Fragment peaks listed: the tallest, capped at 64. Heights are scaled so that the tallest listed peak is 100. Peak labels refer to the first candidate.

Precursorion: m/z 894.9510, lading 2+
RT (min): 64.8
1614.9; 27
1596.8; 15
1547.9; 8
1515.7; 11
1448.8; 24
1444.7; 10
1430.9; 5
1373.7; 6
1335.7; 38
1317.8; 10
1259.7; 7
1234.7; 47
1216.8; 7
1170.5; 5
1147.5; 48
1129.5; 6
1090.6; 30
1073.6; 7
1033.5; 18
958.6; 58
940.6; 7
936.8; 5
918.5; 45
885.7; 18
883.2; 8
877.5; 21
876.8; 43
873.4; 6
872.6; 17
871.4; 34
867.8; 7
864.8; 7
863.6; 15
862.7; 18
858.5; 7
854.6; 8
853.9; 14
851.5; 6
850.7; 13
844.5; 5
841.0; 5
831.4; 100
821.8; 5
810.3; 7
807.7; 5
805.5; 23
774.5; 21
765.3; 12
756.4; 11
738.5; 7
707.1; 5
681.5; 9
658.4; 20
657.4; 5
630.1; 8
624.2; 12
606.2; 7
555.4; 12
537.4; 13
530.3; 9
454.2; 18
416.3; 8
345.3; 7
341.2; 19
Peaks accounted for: {"341.2": "b3", "345.3": "y3", "416.3": "y4", "454.2": "b4", "530.3": "y5", "537.4": "b5-H2O", "555.4": "b5", "681.5": "b7-H2O", "738.5": "b8-H2O", "756.4": "b8", "774.5": "y16++", "831.4": "y8", "871.4": "b9", "918.5": "y9", "940.6": "b10-H2O", "958.6": "b10", "1033.5": "y10", "1073.6": "y11-NH3", "1090.6": "y11", "1129.5": "y12-H2O", "1147.5": "y12", "1234.7": "y13", "1259.7": "b13", "1335.7": "y14", "1373.7": "b14", "1430.9": "y15-H2O", "1444.7": "b15", "1448.8": "y15", "1515.7": "b16", "1547.9": "y16", "1596.8": "b17-H2O", "1614.9": "b17"}
Proposed peptides:
- (+57.02)-IAVLTSGGDSP(+15.99)GMNAAVR: 0.50
- (+57.02)-IAVLTSGGDSPGM(+15.99)NAAVR: 0.35
Same sequence; the site is what is uncertain.
Taxon: Staphylococcus aureus; Measured neutral mass: 1787.887 Da

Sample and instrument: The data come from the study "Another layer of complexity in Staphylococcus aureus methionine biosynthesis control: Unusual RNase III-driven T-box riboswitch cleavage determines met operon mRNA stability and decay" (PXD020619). Species: Staphylococcus aureus subsp. aureus str. Newman. Sample details: strain: Newman; material: cells; medium: chemically defined medium without methionine; treatment: methionine addition after methionine deprivation; dose: 10 mM methionine; time: 60 min after methionine addition; method: Orbitrap Elite, label-free. The enzyme used for digestion was trypsin. Peptides were fragmented with CID. Fragments were measured at unit resolution, so match them within 0.5 m/z.